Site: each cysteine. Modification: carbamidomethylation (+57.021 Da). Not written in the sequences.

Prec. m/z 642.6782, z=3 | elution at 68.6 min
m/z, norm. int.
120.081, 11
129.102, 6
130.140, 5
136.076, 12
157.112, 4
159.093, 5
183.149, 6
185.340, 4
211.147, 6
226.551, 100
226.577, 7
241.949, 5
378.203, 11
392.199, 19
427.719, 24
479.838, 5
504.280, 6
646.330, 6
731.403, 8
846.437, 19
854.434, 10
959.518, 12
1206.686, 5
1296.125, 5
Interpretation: (-17.03)-QNIHVAHAIIDGGILTDR (strong, 90%)
Theoretical neutral mass: 1925.0119 Da; Explained intensity: 35%; Bond coverage: 7 of 17; Source protein: Short-chain dehydrogenase/reductase SDR (DAEQUDRAFT_730177, A0A165N3U2); Residues: 188-205; Order not fixed by the main ion series: Q1-A6, G12-I14, L15-R18
Peak identities:
504.280,y4
731.403,y7
846.437,y8
959.518,y9
646.330,b6
392.199,b7++
854.434,b8
427.719,b8++

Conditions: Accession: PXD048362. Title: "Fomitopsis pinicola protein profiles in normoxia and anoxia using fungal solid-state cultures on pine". The sample derives from Fomitopsis pinicola. Enzyme used for proteolysis: trypsin. Instrument of acquisition: Orbitrap Exploris 480.